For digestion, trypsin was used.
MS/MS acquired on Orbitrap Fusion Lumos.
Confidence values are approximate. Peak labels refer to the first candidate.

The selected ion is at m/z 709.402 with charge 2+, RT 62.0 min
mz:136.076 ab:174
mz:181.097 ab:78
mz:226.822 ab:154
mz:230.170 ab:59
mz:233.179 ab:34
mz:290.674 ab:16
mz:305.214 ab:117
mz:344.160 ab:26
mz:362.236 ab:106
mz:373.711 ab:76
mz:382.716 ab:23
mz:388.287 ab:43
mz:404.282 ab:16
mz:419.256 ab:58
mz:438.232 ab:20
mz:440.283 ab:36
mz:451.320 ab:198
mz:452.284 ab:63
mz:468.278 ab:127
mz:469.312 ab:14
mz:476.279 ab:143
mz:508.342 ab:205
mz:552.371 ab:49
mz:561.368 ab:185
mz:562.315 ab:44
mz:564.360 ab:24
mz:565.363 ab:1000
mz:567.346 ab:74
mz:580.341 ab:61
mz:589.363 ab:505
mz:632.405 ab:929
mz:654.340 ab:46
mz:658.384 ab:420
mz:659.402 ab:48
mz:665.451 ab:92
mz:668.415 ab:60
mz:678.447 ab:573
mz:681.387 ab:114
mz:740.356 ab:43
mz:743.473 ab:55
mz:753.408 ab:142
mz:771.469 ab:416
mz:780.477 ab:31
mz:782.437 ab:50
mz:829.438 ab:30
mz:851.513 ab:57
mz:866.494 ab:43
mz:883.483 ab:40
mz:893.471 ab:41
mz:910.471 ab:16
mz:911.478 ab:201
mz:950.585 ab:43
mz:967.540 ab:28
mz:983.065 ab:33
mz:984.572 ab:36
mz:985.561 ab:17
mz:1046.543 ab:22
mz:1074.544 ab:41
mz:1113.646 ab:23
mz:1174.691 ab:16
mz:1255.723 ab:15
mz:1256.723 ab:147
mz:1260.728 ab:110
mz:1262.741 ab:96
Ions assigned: y1 +K[+304.2071] (451.320); y2 +G (508.342); y3 +G (565.363); y4 +L (678.447); y5 +C[+47.9847] (829.438); b1 +[+304.2071]-G (362.236); b2 +G (419.256); b3 +G (476.279); b4 +L (589.363); b5 +C[+47.9847] (740.356); b7 +LG (910.471); a4 (561.368); tag ion (305.214)
Match: [+304.2071]-GGGLC[+47.9847]LGGK[+304.2071], 0.90
Mods: a TMTpro tag on the N-terminus, trioxidation on C5 and a TMTpro tag on K9; Monoisotopic mass: 1416.7892 Da; Measured neutral mass: 1416.789 Da